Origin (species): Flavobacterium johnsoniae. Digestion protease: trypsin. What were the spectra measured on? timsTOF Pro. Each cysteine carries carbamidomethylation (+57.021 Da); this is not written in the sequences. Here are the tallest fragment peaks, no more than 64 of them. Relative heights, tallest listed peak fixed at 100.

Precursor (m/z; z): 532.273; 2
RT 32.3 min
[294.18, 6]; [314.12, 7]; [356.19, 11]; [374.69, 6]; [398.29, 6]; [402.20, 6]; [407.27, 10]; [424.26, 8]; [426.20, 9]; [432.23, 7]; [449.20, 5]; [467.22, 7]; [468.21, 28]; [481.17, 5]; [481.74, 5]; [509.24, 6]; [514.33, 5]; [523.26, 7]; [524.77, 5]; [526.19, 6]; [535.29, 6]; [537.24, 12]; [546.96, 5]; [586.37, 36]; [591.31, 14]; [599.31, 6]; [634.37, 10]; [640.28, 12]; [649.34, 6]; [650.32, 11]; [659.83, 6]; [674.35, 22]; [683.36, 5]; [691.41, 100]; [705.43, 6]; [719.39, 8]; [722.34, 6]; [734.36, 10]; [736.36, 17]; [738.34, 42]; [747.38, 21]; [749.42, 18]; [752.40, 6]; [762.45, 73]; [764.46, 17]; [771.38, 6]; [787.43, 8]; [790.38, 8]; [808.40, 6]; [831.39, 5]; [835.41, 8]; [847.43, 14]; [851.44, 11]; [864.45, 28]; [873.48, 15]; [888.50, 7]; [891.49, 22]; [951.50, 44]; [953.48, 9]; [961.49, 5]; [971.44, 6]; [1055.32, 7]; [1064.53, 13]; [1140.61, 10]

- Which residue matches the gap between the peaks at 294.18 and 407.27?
  The gap amounts to 113.09; the matching residue is leucine or isoleucine (L/I) at residue mass 113.08.

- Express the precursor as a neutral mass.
  1062.531 Da, which is the difference m/z − 1.00728 multiplied by 2.

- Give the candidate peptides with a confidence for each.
  1. GDEAGNLIFK - 0.99

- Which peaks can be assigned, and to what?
  294.18  y2
407.27  y3
691.41  y6
762.45  y7
891.49  y8
873.48  y8-H2O
526.19  b6-H2O
523.26  p-H2O++
356.19  int(AGNL)

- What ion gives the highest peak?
  The peak at m/z 691.41 is the ion y6, which here means the last 6 residues (GNLIFK), charge 1+.

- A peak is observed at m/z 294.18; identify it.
  The annotation at m/z 294.18 is y2, which stands for the last 2 residues (FK), charge 1+.

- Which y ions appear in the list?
  y2, y3, y6, y7 and y8.

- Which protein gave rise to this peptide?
  3-oxoacid CoA-transferase subunit A (atoD, Q8KRN8), residues 160 to 169 (shared; other genes: 1).